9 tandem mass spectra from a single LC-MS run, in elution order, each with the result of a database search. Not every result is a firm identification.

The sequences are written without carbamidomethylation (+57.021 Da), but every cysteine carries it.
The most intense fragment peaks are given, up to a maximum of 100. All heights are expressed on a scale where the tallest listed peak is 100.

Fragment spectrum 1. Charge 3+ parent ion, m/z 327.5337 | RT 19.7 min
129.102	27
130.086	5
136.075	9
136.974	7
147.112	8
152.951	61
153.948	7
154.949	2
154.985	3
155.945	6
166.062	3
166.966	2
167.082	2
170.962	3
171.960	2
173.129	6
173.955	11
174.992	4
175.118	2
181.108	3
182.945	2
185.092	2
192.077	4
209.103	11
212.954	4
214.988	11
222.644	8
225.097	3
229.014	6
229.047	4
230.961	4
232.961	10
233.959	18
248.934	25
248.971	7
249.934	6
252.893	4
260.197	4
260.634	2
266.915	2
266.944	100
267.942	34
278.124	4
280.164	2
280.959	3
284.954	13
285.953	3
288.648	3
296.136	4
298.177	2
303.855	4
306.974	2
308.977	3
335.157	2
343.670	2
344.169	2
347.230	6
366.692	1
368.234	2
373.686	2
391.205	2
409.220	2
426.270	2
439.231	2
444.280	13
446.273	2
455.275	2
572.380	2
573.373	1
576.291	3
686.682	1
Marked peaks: y1-H2O 129.102; y4 444.280; b2 209.103; y4^2 222.644; y1 147.112; y3 347.230; y1-NH3 130.086; b3 296.136; b3-H2O 278.124; y2 260.197; y8^3 303.855; a2 181.108; b4-H2O 391.205; b4 409.220; y8-H2O^2 446.273; y8^2 455.275; y4-H2O 426.270; y5 572.380
Ranking: {"AHSLKPSIK": "high"}
Precursor error: -2.2 ppm | Intensity explained: 20% | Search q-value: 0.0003 | Species: Homo sapiens | Order not shown by the fragments: none

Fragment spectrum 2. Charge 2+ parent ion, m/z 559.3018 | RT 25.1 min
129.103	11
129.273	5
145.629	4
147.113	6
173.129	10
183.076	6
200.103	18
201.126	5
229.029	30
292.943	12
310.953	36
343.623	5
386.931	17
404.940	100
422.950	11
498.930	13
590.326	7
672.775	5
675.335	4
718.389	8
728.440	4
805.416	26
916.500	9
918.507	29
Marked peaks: y8 918.507; y7 805.416; b2 200.103; y6 718.389; y5 590.326; b2-NH3 183.076
Ranking: {"AQLSQTVQSR": "high"}
Precursor error: +0.3 ppm | Intensity explained: 25% | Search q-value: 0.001 | Species: Homo sapiens | Order not shown by the fragments: A1-Q2, T6-R10

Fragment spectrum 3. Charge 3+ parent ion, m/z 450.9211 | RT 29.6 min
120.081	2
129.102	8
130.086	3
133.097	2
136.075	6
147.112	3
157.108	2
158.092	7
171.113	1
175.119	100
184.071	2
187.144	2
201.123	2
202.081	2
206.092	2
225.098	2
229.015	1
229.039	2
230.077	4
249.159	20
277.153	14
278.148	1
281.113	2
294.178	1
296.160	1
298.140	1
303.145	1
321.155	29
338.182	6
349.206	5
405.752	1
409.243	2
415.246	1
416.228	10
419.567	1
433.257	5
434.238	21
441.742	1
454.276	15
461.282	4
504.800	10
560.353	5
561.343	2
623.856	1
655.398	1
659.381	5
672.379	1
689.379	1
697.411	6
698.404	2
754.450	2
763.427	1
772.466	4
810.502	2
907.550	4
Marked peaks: y1 175.119; y8^2 454.276; y9^2 504.800; y1-NH3 158.092; y6 697.411; y5 560.353; y6^2 349.206; y4 461.282; y8 907.550; b2 230.077; a2 202.081; y7 810.502; y1-H2O 157.108; y10^2 561.343; y7^2 405.752; internal VA 171.113
Ranking: {"NDITPLHVASKR": "very high"}
Precursor error: -0.1 ppm | Intensity explained: 50% | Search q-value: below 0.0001 | Species: Homo sapiens | Order not shown by the fragments: N1-D2, A9-K11

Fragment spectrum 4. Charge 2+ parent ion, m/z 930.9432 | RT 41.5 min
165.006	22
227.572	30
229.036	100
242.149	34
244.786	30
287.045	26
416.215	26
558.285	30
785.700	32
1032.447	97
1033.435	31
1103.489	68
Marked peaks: y9 1032.447; y10 1103.489; b2 242.149; b5 558.285
Ranking: {"IQSTQTVAPNDEDSDIK": "high"}
Precursor error: -1.6 ppm | Intensity explained: 44% | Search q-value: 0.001 | Species: Homo sapiens | Order not shown by the fragments: I1-Q2, S3-Q5, T6-V7, P9-K17

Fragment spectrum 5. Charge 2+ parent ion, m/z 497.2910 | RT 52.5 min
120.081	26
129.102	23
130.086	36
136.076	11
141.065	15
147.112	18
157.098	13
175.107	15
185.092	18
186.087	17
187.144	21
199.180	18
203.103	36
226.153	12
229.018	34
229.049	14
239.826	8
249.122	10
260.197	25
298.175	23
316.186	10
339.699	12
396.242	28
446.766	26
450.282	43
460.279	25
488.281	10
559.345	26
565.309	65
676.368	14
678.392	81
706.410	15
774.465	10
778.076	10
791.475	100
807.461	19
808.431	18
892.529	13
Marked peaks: y6 791.475; y5 678.392; y4 565.309; y3 450.282; b2 203.103; y6^2 396.242; y7^2 446.766; immonium F 120.081; b3-H2O 298.175; b2-H2O 185.092; a2 175.107; y7 892.529; y5^2 339.699; parent-H2O^2 488.281; b3 316.186
Ranking: {"TTLLDKFR": "very high"}
Precursor error: +2.0 ppm | Intensity explained: 55% | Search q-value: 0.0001 | Species: Homo sapiens | Order not shown by the fragments: K6-R8
Further peaks fit a co-eluting peptide: ANTFVAELK (2+, m/z 496.77): y1 147.112; b2 186.087; y2 260.197; y4 460.279; y5 559.345; y6 706.410; y7 807.461

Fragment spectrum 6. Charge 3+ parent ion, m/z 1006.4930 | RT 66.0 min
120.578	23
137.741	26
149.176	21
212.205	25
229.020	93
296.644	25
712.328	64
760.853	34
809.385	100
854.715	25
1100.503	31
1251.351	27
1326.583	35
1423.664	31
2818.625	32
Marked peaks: y15^2 809.385; y13^2 712.328; y12 1326.583; y14^2 760.853; y10 1100.503; y13 1423.664
Ranking: {"KAPQSLEVM(ox)AIESPPPPEPTPADCQSPK": "low"}

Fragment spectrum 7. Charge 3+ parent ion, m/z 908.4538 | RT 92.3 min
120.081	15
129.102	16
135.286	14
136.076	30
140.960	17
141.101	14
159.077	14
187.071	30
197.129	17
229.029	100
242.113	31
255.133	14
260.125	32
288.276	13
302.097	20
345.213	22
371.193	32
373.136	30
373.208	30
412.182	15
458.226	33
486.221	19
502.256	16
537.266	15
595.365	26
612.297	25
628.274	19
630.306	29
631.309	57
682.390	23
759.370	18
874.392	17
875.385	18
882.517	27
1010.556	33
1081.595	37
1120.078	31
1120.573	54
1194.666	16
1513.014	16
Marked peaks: y11 1081.595; a5 458.226; y10 1010.556; b2 187.071; b4 373.136; y8 882.517; y5 595.365; y6 682.390; internal DEG 302.097; b5 486.221; y12 1194.666; y1-H2O 129.102; internal PANE 412.182; immonium F 120.081; a2 159.077
Ranking: {"ADEGLPANESFLNGNLAGASLSPLHTK": "high"}
Precursor error: -6.1 ppm | Intensity explained: 34% | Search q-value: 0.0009 | Species: Homo sapiens | Order not shown by the fragments: A1-D2, E3-G4, P6-N15, G18-A19, S20-L21, P23-K27

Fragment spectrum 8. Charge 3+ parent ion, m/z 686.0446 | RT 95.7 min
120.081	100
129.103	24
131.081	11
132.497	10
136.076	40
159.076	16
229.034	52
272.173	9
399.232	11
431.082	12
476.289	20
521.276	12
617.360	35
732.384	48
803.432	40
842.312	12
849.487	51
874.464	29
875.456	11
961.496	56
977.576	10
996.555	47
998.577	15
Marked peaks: immonium F 120.081; y10 961.496; b7 849.487; y7 732.384; b8 996.555; y8 803.432; immonium Y 136.076; y6 617.360; y9 874.464; y1-H2O 129.103; b4 476.289; internal SA 159.076; internal PLYF 521.276; internal SA-CO 131.081
Ranking: {"KFSLPLYFVSAADGTNVVK": "high"}
Precursor error: +3.8 ppm | Intensity explained: 79% | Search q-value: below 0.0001 | Order not shown by the fragments: K1-L4, P5-Y7, G14-K19

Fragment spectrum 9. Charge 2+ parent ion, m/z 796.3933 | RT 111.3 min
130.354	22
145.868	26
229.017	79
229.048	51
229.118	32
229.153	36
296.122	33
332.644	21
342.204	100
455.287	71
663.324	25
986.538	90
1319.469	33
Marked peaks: y8 986.538; b3 296.122; y5 663.324
Ranking: {"(pyro)-QSPYFPLLEDLMR": "high"}
Precursor error: -2.0 ppm | Intensity explained: 24% | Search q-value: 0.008 | Species: Homo sapiens | Order not shown by the fragments: Q1-P3, Y4-F5, P6-L8, E9-R13

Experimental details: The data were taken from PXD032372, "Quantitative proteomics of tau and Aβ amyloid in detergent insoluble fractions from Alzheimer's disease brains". The sample analysed here came from Homo sapiens. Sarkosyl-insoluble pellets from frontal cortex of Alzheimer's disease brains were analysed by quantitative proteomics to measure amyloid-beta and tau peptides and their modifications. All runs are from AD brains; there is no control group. Recorded for this sample: material: frontal cortex; clinical group: Alzheimer's disease. Digestion enzyme: trypsin. Instrument: Orbitrap Eclipse; fragmentation: HCD.